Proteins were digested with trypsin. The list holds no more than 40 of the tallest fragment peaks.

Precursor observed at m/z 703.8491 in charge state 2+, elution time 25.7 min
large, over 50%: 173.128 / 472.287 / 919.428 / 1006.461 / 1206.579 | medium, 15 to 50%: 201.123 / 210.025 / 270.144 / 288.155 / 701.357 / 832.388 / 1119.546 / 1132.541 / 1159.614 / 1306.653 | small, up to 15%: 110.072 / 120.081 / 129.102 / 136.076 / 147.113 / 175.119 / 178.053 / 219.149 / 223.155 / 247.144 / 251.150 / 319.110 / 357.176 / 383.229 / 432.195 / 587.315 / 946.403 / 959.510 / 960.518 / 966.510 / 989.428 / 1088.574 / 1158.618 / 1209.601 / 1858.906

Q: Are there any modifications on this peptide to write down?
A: Negative.

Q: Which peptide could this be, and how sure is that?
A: {"SISLSSMNDPSLR": 0.99}

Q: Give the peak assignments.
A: 173.128 -> a2, 175.119 -> y1, 201.123 -> b2, 270.144 -> b3-H2O, 288.155 -> b3, 383.229 -> b4-H2O, 472.287 -> y4, 587.315 -> y5, 701.357 -> y6, 919.428 -> y8, 989.428 -> y9-NH3, 1006.461 -> y9, 1119.546 -> y10, 1206.579 -> y11

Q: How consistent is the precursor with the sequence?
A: By calculation the m/z is 703.8508, which means an error of -2.5 ppm.

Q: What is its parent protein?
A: Choice-of-anchor A domain-containing protein (ACA1_164810, L8GRM4), residues 364 to 376.